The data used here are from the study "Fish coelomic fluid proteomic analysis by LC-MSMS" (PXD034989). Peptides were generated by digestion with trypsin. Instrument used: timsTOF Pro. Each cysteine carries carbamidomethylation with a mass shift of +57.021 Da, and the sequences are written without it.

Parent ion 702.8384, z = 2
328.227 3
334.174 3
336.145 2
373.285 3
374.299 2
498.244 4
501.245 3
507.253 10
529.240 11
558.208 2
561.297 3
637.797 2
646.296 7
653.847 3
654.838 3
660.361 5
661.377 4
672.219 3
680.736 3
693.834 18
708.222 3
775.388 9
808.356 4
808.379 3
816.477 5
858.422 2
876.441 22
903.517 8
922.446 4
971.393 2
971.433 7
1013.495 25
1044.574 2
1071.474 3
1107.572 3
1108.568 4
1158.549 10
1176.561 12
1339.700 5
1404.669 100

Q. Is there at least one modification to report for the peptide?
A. No.

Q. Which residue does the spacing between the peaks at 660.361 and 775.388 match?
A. Subtraction gives 115.027, which matches the residue mass of aspartate (D) (115.027).

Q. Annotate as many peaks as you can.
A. y5+ at 561.297, y6+ +V at 660.361, y7+ +D at 775.388, y8+ +T at 876.441, y9+ +H at 1013.495, y9++ at 507.253, y10+ +Y at 1176.561, y11++ +D at 646.296, b4+ at 529.240, y8-H2O+ at 858.422, y9-H2O++ at 498.244, y10-H2O+ at 1158.549, a4+ at 501.245, parent-H2O++ at 693.834, parent+ at 1404.669

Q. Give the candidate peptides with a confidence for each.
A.
1) LDYHTDVEGLSR | very high, 99%

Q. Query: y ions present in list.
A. y5, y6, y7, y8, y9, y10 and y11.

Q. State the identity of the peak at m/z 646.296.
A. Peak at m/z 646.296, assigned y11++: the last 11 residues (DYHTDVEGLSR), charge 2+.